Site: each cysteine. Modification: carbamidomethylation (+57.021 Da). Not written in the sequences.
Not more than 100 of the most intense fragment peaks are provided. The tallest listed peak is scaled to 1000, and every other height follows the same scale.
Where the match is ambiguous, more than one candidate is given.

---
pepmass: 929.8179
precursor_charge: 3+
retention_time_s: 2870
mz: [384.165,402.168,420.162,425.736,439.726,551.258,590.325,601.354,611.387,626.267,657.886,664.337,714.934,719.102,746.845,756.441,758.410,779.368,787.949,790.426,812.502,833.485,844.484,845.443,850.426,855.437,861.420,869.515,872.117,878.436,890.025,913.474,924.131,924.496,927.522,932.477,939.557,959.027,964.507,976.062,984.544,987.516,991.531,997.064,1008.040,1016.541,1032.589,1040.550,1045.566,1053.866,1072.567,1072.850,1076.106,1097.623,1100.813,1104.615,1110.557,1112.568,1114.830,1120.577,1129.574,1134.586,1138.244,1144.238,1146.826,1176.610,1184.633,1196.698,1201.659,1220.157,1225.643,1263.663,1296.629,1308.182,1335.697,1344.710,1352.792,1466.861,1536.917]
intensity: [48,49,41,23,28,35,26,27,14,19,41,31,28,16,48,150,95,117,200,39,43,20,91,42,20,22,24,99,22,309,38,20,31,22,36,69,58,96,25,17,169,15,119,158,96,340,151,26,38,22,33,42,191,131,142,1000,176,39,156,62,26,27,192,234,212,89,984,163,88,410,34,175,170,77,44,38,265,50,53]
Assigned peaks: 756.441 is y7; 869.515 is y8; 984.544 is y9; 1097.623 is y10; 1196.698 is y11; 1352.792 is y13; 1536.917 is y15; 833.485 is y16(2+); 890.025 is y17(2+); 939.557 is y18(2+); 997.064 is y19(2+); 1032.589 is y20(2+); 1076.106 is y21(2+); 1104.615 is y22(2+); 1184.633 is y23(2+); 1220.157 is y24(2+); 1263.663 is y25(2+); 402.168 is b5-H2O; 924.131 is precursor-NH3(3+)
Likeliest peptide: SSSSACGSADVLEALGVVLDLGPEGIKR
Reliability: 99%
PTMs: only the fixed ones | Molecular formula: C117H199N33O43S | Calculated mass: 2786.4120 Da | Precursor mass error: +7.1 ppm | Intensity explained: 50% | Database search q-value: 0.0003 | Source protein: Anthranilate phosphoribosyltransferase, chloroplastic (PAT1, Q02166) | Residues: 217-244 | Organism: Arabidopsis thaliana

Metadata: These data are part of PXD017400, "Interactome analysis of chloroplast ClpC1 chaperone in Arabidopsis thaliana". Organism of origin: Arabidopsis thaliana. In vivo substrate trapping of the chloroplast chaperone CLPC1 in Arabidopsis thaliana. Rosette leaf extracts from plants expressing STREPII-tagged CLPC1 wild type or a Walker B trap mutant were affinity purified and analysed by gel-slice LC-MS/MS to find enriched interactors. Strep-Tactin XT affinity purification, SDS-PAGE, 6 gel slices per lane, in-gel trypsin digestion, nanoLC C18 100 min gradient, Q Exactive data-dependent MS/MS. Protease: trypsin. Which instrument? Q Exactive.